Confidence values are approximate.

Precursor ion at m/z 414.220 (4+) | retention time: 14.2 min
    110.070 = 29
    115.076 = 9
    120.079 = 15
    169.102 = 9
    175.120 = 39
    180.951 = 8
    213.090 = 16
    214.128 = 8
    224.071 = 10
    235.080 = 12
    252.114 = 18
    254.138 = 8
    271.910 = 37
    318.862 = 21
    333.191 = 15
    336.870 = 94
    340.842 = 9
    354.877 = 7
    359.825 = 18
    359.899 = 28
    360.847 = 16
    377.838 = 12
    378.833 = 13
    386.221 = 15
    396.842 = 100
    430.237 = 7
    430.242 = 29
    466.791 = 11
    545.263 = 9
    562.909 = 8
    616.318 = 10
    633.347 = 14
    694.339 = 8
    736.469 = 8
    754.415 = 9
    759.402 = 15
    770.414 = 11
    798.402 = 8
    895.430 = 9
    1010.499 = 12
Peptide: NHGRPVHPDITPASR, confident, 99%
Mods: none; Elemental formula: C70H112N26O21; Backbone bonds with an ion: 8 of 14; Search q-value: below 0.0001; Organism: Corynebacterium glutamicum; Order taken from the database: G3-H7, I10-T11, A13-S14
Ion assignments: 175.120: y1, 333.191: y3, 430.242: y4, 759.402: y7, 770.414: y14++, 252.114: b2, 798.402: b7, 1010.499: b9, 235.080: b2-NH3, 545.263: b5-NH3, 110.070: imm. H

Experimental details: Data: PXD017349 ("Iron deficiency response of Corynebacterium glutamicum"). The sample originates from Corynebacterium glutamicum ATCC 13032. Experimental condition: strain: ATCC 13032; genotype: wild type; material: cells; medium: glucose minimal medium; time: late exponential phase; treatment: regular iron; dose: 36 µM iron. Proteins were proteolysed with trypsin. Data acquired on TripleTOF 6600.